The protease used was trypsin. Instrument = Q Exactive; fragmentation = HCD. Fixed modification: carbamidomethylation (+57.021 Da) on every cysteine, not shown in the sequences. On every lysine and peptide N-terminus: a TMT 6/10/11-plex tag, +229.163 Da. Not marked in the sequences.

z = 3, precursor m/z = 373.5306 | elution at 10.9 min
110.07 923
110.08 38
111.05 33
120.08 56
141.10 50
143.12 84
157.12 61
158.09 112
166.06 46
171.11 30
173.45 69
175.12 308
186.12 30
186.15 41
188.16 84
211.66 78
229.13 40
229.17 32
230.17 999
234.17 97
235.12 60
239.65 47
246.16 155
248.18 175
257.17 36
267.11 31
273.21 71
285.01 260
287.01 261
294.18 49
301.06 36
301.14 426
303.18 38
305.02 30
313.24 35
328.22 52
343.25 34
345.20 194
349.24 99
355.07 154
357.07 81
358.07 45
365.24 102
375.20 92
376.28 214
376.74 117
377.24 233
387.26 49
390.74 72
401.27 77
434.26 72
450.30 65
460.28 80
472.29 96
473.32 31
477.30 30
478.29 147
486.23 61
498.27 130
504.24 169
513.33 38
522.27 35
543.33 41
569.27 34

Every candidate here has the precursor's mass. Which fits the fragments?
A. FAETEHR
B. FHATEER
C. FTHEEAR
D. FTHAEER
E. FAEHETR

C, sequence FTHEEAR.

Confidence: very high
Identified fragments: 110.07 = immonium H | 120.08 = immonium F | 158.09 = y1-NH3 | 175.12 = y1 | 229.13 = y2-NH3 | 230.17 = tag ion | 246.16 = y2 | 349.24 = a1 | 375.20 = y3 | 377.24 = b1 | 460.28 = b2-H2O | 478.29 = b2 | 486.23 = y4-H2O | 504.24 = y4